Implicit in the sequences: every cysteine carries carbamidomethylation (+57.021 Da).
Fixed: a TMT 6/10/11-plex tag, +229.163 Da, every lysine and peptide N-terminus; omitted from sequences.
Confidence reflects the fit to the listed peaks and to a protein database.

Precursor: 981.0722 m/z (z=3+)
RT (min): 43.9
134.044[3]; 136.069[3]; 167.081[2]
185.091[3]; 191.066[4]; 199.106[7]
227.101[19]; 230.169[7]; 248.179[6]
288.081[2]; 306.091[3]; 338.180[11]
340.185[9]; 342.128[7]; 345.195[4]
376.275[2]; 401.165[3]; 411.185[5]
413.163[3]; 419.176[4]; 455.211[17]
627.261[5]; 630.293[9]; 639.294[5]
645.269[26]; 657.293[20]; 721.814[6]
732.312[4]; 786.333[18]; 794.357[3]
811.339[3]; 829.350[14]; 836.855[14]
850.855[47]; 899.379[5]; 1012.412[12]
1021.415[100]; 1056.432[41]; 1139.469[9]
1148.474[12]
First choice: DEEERYFDEEEPEDAPSPELDGD
Probability correct: 99%
Chemical formula: C121[13C]4H178N27[15N]O54
Calculated monoisotopic mass: 2940.2148 Da
Cleavages seen: 14 of 22
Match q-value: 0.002
Organism: Homo sapiens
Observed mass: 2940.195 Da
Order not shown by the fragments: R5-D8, E13-D14, P16-S17, P18-E19
Fragment assignments:
134.044  y1
191.066  y2
306.091  y3
419.176  y4
645.269  y6
829.350  y8
345.195  b1
732.312  b4
657.293  b8²⁺
721.814  b9²⁺
786.333  b10²⁺
850.855  b11²⁺
899.379  b12²⁺
1021.415  b14²⁺
288.081  y3-H2O
401.165  y4-H2O
627.261  y6-H2O
811.339  y8-H2O
1012.412  b14-H2O²⁺
167.081  PS-H2O internal
185.091  PS internal
199.106  EP-CO internal
227.101  EP internal
340.185  PEL internal
342.128  PED internal
411.185  PSPE internal
413.163  PEDA internal
455.211  PELD internal
639.294  PSPELD internal
230.169  intact tag

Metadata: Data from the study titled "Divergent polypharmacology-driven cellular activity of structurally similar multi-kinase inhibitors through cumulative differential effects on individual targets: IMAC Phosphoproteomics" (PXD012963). Organism: Homo sapiens. Peptides were generated by digestion with trypsin. Instrument: Q Exactive.